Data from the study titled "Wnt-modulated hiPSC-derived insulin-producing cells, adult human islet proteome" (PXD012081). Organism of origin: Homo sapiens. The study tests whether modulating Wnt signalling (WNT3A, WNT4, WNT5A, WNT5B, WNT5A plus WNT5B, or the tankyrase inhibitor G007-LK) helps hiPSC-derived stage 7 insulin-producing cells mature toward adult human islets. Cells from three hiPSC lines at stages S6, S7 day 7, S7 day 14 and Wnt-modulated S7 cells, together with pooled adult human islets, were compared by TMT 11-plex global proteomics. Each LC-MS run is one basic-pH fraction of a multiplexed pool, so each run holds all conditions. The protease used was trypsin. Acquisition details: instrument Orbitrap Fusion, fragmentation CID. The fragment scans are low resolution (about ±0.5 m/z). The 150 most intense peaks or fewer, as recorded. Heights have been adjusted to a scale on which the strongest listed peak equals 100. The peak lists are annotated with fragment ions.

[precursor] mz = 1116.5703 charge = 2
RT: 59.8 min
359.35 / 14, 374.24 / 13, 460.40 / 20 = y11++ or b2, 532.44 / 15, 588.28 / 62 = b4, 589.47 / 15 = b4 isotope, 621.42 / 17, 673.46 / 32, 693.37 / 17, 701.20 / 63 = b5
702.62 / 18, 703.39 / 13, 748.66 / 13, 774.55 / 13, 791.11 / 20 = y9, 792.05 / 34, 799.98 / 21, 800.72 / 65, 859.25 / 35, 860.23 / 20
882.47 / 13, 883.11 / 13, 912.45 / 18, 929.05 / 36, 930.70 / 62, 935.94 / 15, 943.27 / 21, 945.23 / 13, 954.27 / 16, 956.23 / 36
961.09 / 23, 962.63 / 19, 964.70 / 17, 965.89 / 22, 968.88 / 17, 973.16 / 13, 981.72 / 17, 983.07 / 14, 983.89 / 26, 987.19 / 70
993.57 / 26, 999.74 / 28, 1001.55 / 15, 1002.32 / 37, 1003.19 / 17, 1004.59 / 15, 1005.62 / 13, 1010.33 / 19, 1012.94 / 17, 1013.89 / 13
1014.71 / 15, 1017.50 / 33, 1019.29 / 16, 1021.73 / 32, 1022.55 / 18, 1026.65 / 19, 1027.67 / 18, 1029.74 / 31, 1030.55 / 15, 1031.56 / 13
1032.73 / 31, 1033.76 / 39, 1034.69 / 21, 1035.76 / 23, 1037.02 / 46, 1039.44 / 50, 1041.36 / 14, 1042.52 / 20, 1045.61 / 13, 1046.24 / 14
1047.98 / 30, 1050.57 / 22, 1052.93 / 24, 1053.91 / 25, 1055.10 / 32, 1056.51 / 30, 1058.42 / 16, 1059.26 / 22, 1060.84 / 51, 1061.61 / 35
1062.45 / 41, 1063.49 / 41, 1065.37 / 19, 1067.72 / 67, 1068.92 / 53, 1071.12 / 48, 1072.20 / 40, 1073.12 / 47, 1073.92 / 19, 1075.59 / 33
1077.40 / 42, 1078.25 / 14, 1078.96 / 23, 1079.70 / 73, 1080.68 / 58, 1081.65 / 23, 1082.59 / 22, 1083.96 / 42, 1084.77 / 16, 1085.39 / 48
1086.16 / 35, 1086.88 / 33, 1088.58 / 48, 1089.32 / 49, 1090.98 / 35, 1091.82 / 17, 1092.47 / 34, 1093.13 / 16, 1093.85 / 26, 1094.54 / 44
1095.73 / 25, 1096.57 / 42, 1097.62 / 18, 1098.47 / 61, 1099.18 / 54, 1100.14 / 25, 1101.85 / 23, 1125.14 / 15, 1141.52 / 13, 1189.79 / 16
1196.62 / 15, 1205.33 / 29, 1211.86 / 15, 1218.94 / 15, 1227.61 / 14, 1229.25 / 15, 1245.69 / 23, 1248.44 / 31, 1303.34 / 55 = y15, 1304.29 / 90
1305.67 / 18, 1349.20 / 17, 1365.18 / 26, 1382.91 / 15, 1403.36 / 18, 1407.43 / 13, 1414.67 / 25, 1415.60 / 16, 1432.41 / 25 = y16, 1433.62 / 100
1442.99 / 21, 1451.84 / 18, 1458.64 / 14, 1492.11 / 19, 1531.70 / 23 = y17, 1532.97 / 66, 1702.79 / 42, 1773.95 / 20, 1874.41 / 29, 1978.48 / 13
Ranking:
#1 [TMT6plex]-ETAGLVEGEPTGAGGGSLSASR | high
PTMs: a TMT 6/10/11-plex tag on the N-terminus
Calculated monoisotopic mass: 2231.1233 Da
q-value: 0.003
From protein: PDZ domain-containing protein GIPC2 (GIPC2, Q8TF65)
Residues: 15-36
Species: Homo sapiens
Stretches of unproven order: E1-G4, G8-A13, G14-R22